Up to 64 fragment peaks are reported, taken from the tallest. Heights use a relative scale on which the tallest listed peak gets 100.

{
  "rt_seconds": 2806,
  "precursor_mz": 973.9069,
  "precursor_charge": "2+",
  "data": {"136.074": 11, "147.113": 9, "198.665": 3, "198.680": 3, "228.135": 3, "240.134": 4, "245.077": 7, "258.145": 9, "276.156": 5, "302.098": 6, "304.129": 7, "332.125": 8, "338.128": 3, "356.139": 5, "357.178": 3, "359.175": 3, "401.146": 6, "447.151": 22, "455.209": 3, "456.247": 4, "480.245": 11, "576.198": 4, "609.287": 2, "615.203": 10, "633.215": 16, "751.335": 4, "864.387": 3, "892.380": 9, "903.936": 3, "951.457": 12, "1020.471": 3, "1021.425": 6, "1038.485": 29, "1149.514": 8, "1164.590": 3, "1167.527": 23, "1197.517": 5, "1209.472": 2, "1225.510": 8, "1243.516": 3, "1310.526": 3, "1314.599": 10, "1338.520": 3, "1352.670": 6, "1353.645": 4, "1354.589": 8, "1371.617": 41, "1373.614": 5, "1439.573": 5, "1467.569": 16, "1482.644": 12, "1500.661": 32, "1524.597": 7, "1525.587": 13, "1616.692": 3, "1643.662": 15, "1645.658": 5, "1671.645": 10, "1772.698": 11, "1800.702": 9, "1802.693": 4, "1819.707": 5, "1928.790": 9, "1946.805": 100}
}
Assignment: (pyro)-QGYDEGFESGREEGFEK
Chance of being right: 99%
Runners-up: none found
Error: +1.4 ppm
Backbone bonds with an ion: 13 of 16
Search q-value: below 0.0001
Precursor neutral mass: 1945.799 Da
Stretches of unproven order: Q1-Y3, G10-R11
Fragment matches: 1946.81 = prec | 1371.62 = y12 | 1500.66 = y13 | 1038.49 = y9 | 1167.53 = y10 | 447.15 = b4 | 633.22 = b6 | 1467.57 = b13 | 1643.66 = a15 | 1525.59 = b14+i | 951.46 = y8 | 1482.64 = y13-H2O | 1772.70 = a16 | 136.07 = immonium Y | 480.25 = y4 | 615.20 = b6-H2O | 1314.60 = y11 | 1671.65 = b15 | 147.11 = y1 | 1800.70 = b16 | 258.15 = y2-H2O | 1354.59 = y12-NH3 | 332.13 = b3 | 1149.51 = y10-H2O | 245.08 = internal DE | 1524.60 = b14 | 304.13 = a3 | 302.10 = internal DEG | 1439.57 = a13 | 276.16 = y2 | 576.20 = b5 | 1310.53 = a12 | 1020.47 = y9-H2O | 1338.52 = b12 | 609.29 = y5 | 1209.47 = b11

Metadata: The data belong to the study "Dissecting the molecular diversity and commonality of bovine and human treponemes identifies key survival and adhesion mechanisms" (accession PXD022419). Recorded for this sample: organism: Treponema phagedenis; material: cell pellet. Digest: trypsin. Instrument used: Q Exactive.